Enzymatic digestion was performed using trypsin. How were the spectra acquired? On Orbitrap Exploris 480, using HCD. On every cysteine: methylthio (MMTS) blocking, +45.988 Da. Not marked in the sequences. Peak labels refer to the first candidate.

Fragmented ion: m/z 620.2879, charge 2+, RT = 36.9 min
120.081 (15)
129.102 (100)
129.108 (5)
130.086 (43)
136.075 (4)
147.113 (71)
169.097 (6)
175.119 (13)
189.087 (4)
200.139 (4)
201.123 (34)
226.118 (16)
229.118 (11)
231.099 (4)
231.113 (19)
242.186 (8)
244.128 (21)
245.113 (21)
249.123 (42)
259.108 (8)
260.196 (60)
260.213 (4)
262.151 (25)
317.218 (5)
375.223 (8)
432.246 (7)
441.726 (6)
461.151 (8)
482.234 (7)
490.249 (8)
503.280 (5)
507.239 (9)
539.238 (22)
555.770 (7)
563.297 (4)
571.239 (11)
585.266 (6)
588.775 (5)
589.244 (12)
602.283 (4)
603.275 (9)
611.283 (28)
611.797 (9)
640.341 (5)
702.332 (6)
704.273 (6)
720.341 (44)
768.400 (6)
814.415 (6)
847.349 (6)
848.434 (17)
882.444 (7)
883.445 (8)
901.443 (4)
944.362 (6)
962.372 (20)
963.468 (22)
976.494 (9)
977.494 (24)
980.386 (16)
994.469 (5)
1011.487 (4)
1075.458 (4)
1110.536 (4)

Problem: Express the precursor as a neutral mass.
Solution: Using (m/z − 1.00728) × 2, the mass is 1238.561 Da.

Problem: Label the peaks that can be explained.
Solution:
147.11  y_1 +K
260.20  y_2 +L
375.22  y_3 +D
490.25  y_4 +D
720.34  y_6 +TE
848.43  y_7 +K
963.47  y_8 +D
482.23  y_8²⁺
1110.54  y_9 +F
555.77  y_9²⁺
980.39  b_8
129.10  y_1-H2O
130.09  y_1-NH3
242.19  y_2-H2O
702.33  y_6-H2O
259.11  b_2-H2O
603.28  b_5-H2O
847.35  b_7-H2O
962.37  b_8-H2O
1075.46  b_9-H2O
249.12  a_2
611.28  p-H2O²⁺
201.12  int DL-CO
229.12  int DL
231.10  int TE
244.13  int DK
461.15  int TEDD
120.08  immonium F

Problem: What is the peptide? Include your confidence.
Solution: EFDKTEDDLK (firm, 99%)

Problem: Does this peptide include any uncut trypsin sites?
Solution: It contains 1, located after K4.

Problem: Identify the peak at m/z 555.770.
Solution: It is y_9²⁺ at m/z 555.770: the last 9 residues (FDKTEDDLK), charge 2+.